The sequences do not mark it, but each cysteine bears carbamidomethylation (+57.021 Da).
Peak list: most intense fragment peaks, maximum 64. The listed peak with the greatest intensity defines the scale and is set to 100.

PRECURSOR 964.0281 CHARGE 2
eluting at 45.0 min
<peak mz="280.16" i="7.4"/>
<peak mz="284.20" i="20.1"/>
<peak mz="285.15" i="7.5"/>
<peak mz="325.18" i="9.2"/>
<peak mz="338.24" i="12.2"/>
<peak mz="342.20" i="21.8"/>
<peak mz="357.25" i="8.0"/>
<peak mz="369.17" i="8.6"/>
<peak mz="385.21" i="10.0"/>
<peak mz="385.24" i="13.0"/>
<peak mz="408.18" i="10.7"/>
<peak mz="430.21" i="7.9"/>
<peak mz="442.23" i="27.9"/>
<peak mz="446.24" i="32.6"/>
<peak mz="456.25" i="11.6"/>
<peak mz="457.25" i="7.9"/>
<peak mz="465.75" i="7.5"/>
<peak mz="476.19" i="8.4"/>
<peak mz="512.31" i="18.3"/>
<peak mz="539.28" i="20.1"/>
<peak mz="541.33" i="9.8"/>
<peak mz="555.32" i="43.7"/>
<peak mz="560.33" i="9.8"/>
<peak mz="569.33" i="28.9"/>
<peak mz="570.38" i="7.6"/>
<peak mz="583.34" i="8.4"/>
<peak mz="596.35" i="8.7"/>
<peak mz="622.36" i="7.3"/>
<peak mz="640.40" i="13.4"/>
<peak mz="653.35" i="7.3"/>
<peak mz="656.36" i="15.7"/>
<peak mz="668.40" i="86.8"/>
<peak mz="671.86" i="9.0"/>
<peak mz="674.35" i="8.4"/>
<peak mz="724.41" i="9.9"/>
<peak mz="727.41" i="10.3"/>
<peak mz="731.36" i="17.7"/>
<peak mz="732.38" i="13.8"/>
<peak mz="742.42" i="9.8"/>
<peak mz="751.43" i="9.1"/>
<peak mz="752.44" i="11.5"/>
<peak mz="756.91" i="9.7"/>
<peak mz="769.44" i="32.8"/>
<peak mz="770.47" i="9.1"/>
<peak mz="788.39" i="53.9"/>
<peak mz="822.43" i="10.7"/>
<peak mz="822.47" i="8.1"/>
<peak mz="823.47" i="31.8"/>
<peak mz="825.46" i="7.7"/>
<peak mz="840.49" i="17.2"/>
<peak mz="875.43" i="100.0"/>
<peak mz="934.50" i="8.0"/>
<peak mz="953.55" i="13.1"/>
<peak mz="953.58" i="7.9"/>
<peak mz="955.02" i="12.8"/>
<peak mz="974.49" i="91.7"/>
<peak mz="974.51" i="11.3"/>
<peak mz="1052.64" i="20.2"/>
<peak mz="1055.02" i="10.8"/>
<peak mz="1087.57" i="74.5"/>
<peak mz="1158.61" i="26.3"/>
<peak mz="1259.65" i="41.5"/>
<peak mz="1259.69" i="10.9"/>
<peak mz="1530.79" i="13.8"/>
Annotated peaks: 446.24 -> y4; 674.35 -> y6 +DI; 731.36 -> y7 +G; 788.39 -> y8 +G; 875.43 -> y9 +S; 974.49 -> y10 +V; 1087.57 -> y11 +L; 1158.61 -> y12 +A; 1259.65 -> y13 +T; 1530.79 -> y16 +DGV; 822.43 -> y17^2 +I; 284.20 -> b3 +AVI; 512.31 -> b5 +ID; 569.33 -> b6 +G; 668.40 -> b7 +V; 769.44 -> b8 +T; 840.49 -> b9 +A; 953.58 -> b10 +L; 1052.64 -> b11 +V; 751.43 -> b8-H2O; 822.47 -> b9-H2O; 541.33 -> a6; 640.40 -> a7; 955.02 -> p-H2O^2; 342.20 -> IID internal
Leading candidate: AVIIDGVTALVSGGDIGVDR
How sure: 0.99
PTMs: none; Molecular formula: C83H143N23O29; Theoretical neutral mass: 1926.0422 Da; Precursor error: -0.3 ppm; Precursor neutral mass: 1926.042 Da; Residues whose order the peaks leave open: A1-I3, D15-I16, G17-R20

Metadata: The specimen is from Caulobacter vibrioides NA1000. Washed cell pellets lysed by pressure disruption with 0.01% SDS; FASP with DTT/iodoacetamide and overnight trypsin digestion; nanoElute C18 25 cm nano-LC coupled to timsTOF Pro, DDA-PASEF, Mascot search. Conditions of this sample: strain: NA1000; material: whole cells. Digestion protease: trypsin. MS/MS acquired on timsTOF Pro.